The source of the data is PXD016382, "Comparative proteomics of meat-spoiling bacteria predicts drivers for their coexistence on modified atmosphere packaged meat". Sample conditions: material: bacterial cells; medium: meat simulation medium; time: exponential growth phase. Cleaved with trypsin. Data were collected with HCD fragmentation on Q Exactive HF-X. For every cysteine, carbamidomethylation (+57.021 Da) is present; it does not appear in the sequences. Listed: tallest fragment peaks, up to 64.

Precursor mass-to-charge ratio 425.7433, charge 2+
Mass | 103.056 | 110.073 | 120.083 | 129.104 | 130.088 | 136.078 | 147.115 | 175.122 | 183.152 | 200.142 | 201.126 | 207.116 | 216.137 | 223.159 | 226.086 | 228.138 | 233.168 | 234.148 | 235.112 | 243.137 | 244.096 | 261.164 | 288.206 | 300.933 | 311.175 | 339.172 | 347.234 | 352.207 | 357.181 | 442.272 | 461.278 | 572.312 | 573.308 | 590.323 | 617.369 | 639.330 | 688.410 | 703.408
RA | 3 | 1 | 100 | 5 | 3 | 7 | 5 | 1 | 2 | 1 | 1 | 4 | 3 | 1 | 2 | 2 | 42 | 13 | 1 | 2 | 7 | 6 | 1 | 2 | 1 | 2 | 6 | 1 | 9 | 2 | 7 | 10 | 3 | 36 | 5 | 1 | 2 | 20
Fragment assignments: F immonium 120.083; y1-H2O 129.104; y1-NH3 130.088; y1 147.115; internal-NL-CO 200.142; internal-LS 201.126; y2-H2O 216.137; internal-EN-H2O 226.086; internal-NL 228.138; a2 233.168; y2 234.148; internal-LE 243.137; internal-EN 244.096; b2 261.164; internal-LEN-H2O 339.172; y3 347.234; y6++ 352.207; internal-LEN 357.181; y4 461.278; y5-H2O 572.312; y5 590.323; y6 703.408
Assignment: FLENLSK (0.99)
Molecular formula: C39H63N9O12; Calculated monoisotopic mass: 849.4596 Da; Explained intensity: 88%; Bonds covered: 6 of 6; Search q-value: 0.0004; Measured neutral mass: 849.472 Da; Order not fixed by the main ion series: none